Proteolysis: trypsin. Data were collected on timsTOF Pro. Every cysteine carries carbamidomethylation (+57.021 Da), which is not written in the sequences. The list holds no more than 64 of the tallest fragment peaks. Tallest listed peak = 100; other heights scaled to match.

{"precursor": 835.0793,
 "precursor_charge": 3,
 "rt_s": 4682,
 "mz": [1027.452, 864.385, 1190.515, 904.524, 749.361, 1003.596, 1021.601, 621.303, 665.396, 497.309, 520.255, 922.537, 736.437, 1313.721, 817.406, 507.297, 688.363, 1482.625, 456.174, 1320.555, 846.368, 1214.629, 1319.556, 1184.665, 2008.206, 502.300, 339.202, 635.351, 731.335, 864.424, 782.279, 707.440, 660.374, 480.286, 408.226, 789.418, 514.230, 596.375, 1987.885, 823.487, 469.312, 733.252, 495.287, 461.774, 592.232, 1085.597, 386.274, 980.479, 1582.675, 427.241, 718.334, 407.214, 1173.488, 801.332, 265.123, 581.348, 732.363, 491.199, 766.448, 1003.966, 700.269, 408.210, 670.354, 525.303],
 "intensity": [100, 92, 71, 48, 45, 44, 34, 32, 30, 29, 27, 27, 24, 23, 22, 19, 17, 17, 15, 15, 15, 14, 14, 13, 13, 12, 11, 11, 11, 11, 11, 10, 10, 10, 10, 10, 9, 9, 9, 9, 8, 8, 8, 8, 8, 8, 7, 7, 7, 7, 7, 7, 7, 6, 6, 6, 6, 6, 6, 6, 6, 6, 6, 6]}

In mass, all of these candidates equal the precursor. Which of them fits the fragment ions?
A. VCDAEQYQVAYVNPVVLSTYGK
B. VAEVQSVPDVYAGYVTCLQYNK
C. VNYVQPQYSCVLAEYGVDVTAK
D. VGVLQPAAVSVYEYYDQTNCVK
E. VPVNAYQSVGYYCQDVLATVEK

It is D, VGVLQPAAVSVYEYYDQTNCVK. Matched fragment ions of the b and y series: 1 for A, 0 for B, 0 for C, 17 for D and 0 for E.

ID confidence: 0.99
Peak identities:
y8 1027.452
y7 864.385
y9 1190.515
b10-H2O 904.524
y6 749.361
b11-H2O 1003.596
b11 1021.601
y5 621.303
b7 665.396
b5 497.309
y4 520.255
b10 922.537
b8 736.437
b13 1313.721
y11 1482.625
int. YEY 456.174
y10 13C 1320.555
y10 1319.556
b12 1184.665
int. LQP 339.202
b5-NH3 480.286
y8++ 514.230
a5 469.312
y9-NH3 1173.488
y17++ 1003.966
int. PAAVSV 525.303